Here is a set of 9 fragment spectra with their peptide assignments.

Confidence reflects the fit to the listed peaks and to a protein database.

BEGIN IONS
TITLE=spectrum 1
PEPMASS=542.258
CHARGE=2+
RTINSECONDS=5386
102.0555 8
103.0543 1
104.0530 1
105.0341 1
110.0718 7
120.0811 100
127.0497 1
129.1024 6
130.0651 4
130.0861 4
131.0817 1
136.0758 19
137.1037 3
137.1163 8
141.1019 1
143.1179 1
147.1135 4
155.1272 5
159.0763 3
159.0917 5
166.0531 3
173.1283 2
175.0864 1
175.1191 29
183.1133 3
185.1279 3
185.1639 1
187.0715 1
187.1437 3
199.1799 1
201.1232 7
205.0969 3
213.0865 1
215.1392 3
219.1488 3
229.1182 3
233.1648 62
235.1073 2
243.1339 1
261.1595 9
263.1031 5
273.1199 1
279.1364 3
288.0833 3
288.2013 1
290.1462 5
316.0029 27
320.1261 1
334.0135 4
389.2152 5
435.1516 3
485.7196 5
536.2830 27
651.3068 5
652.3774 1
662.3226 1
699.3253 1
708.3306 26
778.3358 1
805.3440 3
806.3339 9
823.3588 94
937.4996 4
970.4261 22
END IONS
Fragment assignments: 175.1191 y1, 290.1462 y2, 389.2152 y3, 536.2830 y4, 651.3068 y5, 708.3306 y6, 823.3588 y7, 970.4261 y8, 485.7196 y8^2, 261.1595 b2, 273.1199 y2-NH3, 805.3440 y7-H2O, 806.3339 y7-NH3, 233.1648 a2, 235.1073 int FN[Deamidated]-CO, 263.1031 int FN[Deamidated], 288.0833 int N[Deamidated]GD, 320.1261 int FN[Deamidated]G, 435.1516 int FN[Deamidated]GD, 120.0811 imm(F)
Leading candidate: IFN[Deamidated]GDFVDR [firm, 99%]
Protein match: Serine/threonine-protein phosphatase 5 (PPP5C, P53041); Location: 267-275

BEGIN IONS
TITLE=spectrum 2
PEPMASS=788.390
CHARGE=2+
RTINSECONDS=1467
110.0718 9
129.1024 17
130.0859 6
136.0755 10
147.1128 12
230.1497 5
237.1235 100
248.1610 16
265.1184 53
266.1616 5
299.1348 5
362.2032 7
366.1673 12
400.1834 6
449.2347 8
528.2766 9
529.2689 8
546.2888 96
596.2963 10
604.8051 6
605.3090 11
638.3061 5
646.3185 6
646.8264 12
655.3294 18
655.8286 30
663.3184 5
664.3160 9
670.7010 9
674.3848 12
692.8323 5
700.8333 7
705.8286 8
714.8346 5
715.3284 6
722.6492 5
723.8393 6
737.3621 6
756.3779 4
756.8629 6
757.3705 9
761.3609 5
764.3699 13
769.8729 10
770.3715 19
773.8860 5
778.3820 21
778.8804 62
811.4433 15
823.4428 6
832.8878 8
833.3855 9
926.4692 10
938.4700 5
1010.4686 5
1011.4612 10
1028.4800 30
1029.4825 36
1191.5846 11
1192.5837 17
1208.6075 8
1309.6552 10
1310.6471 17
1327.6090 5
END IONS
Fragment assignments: 147.1128 y1, 248.1610 y2, 362.2032 y3, 449.2347 y4, 546.2888 y5, 674.3848 y6, 811.4433 y7, 1029.4825 b8, 1327.6090 b11, 664.3160 b11^2, 714.8346 b12^2, 129.1024 y1-H2O, 130.0859 y1-NH3, 230.1497 y2-H2O, 528.2766 y5-H2O, 529.2689 y5-NH3, 705.8286 b12-H2O^2, 778.8804 prec-H2O^2, 299.1348 int PSN, 400.1834 int PSNT, 110.0718 imm(H), 136.0755 imm(Y)
Leading candidate: YIC[Carbamidomethyl]NVNHKPSNTK with an M+1 precursor [good, 85%]; or YIC[Carbamidomethyl]NVN[Deamidated]HKPSNTK [speculative, 5%]

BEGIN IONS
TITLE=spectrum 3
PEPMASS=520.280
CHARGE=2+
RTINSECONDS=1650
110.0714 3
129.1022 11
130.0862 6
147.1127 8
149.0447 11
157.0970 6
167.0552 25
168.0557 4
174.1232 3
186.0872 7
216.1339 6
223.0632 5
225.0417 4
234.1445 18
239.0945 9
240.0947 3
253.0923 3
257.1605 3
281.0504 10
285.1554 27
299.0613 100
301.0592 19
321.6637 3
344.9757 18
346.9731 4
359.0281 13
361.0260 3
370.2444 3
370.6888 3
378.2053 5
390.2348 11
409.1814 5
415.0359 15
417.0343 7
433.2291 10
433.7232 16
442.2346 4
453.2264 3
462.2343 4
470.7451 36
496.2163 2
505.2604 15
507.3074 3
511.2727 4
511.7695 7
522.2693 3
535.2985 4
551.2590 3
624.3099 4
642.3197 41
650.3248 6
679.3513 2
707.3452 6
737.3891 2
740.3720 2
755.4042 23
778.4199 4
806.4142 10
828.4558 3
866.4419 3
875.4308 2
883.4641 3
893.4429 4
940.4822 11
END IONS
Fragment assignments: 147.1127 y1, 234.1445 y2, 390.2348 y4, 505.2604 y5, 642.3197 y6, 321.6637 y6^2, 755.4042 y7, 378.2053 y7^2, 883.4641 y8, 442.2346 y8^2, 940.4822 y9, 470.7451 y9^2, 157.0970 b2, 285.1554 b3, 535.2985 b5, 650.3248 b6, 707.3452 b7, 806.4142 b8, 893.4429 b9, 130.0862 y1-NH3, 216.1339 y2-H2O, 624.3099 y6-H2O, 737.3891 y7-H2O, 866.4419 y8-NH3, 433.2291 y8-H2O^2, 433.7232 y8-NH3^2, 462.2343 y9-NH3^2, 875.4308 b9-H2O, 129.1022 a2, 257.1605 a3, 679.3513 a7, 778.4199 a8, 511.2727 prec-H2O^2, 511.7695 prec-NH3^2, 186.0872 int GQ, 253.0923 int HD, 409.1814 int HDGV, 110.0714 imm(H)
Leading candidate: VGQIHDGVSK [firm, 99%]

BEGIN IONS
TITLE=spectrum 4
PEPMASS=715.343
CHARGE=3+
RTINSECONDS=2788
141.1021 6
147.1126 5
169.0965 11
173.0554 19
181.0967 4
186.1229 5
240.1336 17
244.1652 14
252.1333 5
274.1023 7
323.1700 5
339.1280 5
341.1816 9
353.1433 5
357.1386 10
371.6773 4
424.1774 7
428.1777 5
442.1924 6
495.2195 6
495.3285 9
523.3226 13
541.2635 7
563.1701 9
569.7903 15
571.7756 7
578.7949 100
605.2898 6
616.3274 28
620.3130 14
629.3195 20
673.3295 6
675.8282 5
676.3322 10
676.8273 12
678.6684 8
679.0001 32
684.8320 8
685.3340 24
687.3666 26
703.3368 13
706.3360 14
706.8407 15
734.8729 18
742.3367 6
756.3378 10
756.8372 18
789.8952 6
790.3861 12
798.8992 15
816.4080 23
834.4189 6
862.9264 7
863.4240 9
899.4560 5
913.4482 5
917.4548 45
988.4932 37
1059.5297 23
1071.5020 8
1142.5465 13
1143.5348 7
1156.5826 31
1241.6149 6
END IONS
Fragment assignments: 147.1126 y1, 244.1652 y2, 616.3274 y6, 687.3666 y7, 816.4080 y8, 917.4548 y9, 988.4932 y10, 1059.5297 y11, 1156.5826 y12, 578.7949 y12^2, 629.3195 y13^2, 569.7903 y12-H2O^2, 620.3130 y13-H2O^2, 684.8320 y14-H2O^2, 605.2898 b13-H2O^2, 141.1021 int AP-CO, 169.0965 int AP, 240.1336 int AAP, 341.1816 int TPAA, 541.2635 int PAATEA
Leading candidate: SEAAPSSKETPAATEAPSSTPK [good, 90%]
Protein match: Brain acid soluble protein 1 (BASP1, P80723); Location: 177-198

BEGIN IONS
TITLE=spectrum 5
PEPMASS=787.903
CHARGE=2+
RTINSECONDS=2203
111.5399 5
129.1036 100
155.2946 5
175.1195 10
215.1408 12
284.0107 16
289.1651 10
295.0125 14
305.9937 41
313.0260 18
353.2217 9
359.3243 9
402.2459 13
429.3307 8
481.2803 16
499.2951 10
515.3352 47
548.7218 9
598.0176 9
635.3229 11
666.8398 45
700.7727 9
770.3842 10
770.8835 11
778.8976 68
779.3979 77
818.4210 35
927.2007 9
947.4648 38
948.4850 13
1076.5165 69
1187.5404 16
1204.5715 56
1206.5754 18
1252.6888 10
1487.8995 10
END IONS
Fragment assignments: 175.1195 y1, 289.1651 y2, 402.2459 y3, 515.3352 y4, 818.4210 y7, 947.4648 y8, 1076.5165 y9, 1204.5715 y10, 666.8398 y11^2, 499.2951 b4, 1187.5404 y10-NH3, 353.2217 b3-H2O, 481.2803 b4-H2O, 635.3229 b11-NH3^2, 215.1408 a2, 778.8976 prec-H2O^2, 779.3979 prec-NH3^2
Leading candidate: Q[Deamidated]IKQEEGMDLINR [firm, 99%]
Protein match: PPP2R1A-PPP2R2A-interacting phosphatase regulator 1 (PABIR1, Q96E09); Location: 87-99

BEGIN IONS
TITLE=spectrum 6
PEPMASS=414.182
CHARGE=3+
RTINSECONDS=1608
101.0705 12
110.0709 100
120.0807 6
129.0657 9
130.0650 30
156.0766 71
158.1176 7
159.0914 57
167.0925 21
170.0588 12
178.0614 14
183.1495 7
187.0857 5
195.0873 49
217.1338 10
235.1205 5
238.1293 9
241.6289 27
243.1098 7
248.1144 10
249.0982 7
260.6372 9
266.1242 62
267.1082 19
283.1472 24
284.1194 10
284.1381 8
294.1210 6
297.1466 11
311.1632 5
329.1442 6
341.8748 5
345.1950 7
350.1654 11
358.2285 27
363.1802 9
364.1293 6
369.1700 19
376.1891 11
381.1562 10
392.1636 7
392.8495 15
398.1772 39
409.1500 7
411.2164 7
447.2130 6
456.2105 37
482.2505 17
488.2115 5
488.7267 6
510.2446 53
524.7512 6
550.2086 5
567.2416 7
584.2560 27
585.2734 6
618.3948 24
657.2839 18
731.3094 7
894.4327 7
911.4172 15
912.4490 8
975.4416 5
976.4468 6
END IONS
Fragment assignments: 156.0766 y1, 284.1381 y2, 398.1772 y3, 584.2560 y4, 488.2115 y7^2, 129.0657 b2, 266.1242 b3, 363.1802 b4, 510.2446 b5, 657.2839 b6, 329.1442 b6^2, 267.1082 y2-NH3, 381.1562 y3-NH3, 284.1194 y4-NH3^2, 911.4172 y7-CH4SO, 456.2105 y7-CH4SO^2, 248.1144 b3-H2O, 101.0705 a2, 238.1293 a3, 482.2505 a5, 392.8495 prec-CH4SO^3, 167.0925 int GH-CO, 195.0873 int GH, 235.1205 int HP, 243.1098 int NQ, 392.1636 int PFM[Oxidation], 110.0709 imm(H), 120.0807 imm(F), 159.0914 imm(W)
Leading candidate: AGHPFM[Oxidation]WNQH [firm, 99%]
Protein match: Creatine kinase M-type (CKM, P06732); Location: 267-276

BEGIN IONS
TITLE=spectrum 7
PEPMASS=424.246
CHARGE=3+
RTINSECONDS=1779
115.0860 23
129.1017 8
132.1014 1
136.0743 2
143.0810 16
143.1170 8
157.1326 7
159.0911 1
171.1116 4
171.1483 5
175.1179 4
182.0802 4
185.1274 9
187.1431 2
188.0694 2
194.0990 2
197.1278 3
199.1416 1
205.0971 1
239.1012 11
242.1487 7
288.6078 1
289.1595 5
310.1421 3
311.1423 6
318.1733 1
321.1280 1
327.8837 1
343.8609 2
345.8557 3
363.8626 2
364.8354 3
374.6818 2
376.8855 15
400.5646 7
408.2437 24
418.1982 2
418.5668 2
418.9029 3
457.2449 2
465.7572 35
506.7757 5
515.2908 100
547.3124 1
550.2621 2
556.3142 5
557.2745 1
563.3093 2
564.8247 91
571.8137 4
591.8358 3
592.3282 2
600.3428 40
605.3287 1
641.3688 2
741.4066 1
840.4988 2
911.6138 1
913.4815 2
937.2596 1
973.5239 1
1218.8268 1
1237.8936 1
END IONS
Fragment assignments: 175.1179 y1, 289.1595 y2, 418.1982 y3, 408.2437 y6^2, 465.7572 y7^2, 515.2908 y8^2, 343.8609 y8^3, 564.8247 y9^2, 376.8855 y9^3, 600.3428 y10^2, 400.5646 y10^3, 143.0810 b2, 242.1487 b3, 557.2745 y4-NH3, 913.4815 y7-NH3, 457.2449 y7-NH3^2, 506.7757 y8-NH3^2, 556.3142 y9-NH3^2, 591.8358 y10-NH3^2, 115.0860 a2, 418.5668 prec-NH3^3, 143.1170 int AV-CO, 171.1116 int AV, 171.1483 int VV-CO, 199.1416 int VV, 418.9029 prec-NH3^3 isotope
Leading candidate: AAVVDKIRENR [firm, 99%]
Protein match: Hexokinase-1 (HK1, P19367); Location: 839-849

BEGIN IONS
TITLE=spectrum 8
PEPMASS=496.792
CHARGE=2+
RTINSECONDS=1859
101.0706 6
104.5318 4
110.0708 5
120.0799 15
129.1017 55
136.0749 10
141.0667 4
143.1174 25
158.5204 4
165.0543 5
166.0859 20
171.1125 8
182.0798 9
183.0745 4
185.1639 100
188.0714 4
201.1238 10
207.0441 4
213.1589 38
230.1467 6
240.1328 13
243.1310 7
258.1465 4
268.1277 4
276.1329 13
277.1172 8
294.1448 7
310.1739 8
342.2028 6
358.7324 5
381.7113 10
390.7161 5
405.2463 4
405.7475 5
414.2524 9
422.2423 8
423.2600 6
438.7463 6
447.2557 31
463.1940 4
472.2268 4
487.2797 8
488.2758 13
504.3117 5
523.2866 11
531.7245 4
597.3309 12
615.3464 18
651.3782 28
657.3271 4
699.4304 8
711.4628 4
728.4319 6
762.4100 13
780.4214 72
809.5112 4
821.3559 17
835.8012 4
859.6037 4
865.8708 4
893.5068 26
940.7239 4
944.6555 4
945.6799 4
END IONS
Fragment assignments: 166.0859 y1, 294.1448 y2, 422.2423 y3, 523.2866 y4, 651.3782 y5, 780.4214 y6, 390.7161 y6^2, 893.5068 y7, 447.2557 y7^2, 213.1589 b2, 342.2028 b3, 699.4304 b6, 414.2524 b7^2, 276.1329 y2-H2O, 277.1172 y2-NH3, 762.4100 y6-H2O, 381.7113 y6-H2O^2, 438.7463 y7-NH3^2, 405.2463 b7-H2O^2, 185.1639 a2, 488.2758 prec-NH3^2, 240.1328 int EK-H2O, 243.1310 int LE, 258.1465 int EK, 101.0706 imm(Q), 120.0799 imm(F)
Leading candidate: VLEKTKQF [firm, 99%]
Protein match: Alanine--tRNA ligase, cytoplasmic (AARS1, P49588); Location: 841-848

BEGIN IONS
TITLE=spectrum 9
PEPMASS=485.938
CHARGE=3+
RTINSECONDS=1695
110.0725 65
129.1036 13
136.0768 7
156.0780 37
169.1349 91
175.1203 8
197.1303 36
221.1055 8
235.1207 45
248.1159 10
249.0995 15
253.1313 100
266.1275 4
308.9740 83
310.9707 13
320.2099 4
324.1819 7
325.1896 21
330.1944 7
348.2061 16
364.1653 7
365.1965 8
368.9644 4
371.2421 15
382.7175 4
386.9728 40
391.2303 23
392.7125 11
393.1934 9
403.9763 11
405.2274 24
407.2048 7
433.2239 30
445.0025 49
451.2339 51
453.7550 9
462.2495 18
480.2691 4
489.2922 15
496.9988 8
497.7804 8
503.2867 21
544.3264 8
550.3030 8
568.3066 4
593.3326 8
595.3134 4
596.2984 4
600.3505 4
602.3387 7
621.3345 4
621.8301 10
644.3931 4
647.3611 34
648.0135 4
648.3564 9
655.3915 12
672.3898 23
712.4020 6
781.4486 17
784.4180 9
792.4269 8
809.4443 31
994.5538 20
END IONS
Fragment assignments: 156.0780 y1, 253.1313 y2, 451.2339 y4, 550.3030 y5, 647.3611 y6, 324.1819 y6^2, 784.4180 y7, 392.7125 y7^2, 994.5538 y9, 497.7804 y9^2, 197.1303 b2, 325.1896 b3, 462.2495 b4, 672.3898 b6, 809.4443 b7, 405.2274 b7^2, 453.7550 b8^2, 503.2867 b9^2, 602.3387 b11^2, 235.1207 y2-H2O, 433.2239 y4-H2O, 621.3345 y11-H2O^2, 621.8301 y11-NH3^2, 792.4269 b7-NH3, 593.3326 b11-H2O^2, 169.1349 a2, 644.3931 a6, 781.4486 a7, 266.1275 int QH, 348.2061 int HPL, 365.1965 int VQH, 544.3264 int PLHPV, 110.0725 imm(H)
Leading candidate: PVQHPLHPVPTPH [firm, 99%]
Protein match: Genetic suppressor element 1 (GSE1, Q14687); Location: 450-462

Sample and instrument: The biological material was derived from Homo sapiens. Peptide fragmentation: HCD.